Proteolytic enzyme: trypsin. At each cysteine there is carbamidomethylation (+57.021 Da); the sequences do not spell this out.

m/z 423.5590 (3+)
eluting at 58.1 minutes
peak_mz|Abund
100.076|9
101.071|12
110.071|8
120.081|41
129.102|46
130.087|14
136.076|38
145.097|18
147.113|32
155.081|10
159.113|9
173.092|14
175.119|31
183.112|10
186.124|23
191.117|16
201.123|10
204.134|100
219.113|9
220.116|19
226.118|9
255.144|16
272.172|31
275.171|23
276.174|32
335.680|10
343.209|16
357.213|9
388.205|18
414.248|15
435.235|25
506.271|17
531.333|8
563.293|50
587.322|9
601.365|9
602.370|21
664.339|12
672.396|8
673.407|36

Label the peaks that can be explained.
175.119 [y1+]; 272.172 [y2+]; 435.235 [y3+]; 506.271 [y4+]; 563.293 [y5+]; 664.339 [y6+]; 357.213 [b3+]; 255.144 [y2-NH3+]; 587.322 [b5-H2O+]; 120.081 [imm F]; 136.076 [imm Y]

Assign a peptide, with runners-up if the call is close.
KVEFTTGAYPR
Probability correct: 0.99
Lower-ranked matches: none in contention

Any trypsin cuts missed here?
Yes, 1; the enzyme did not cut after K1.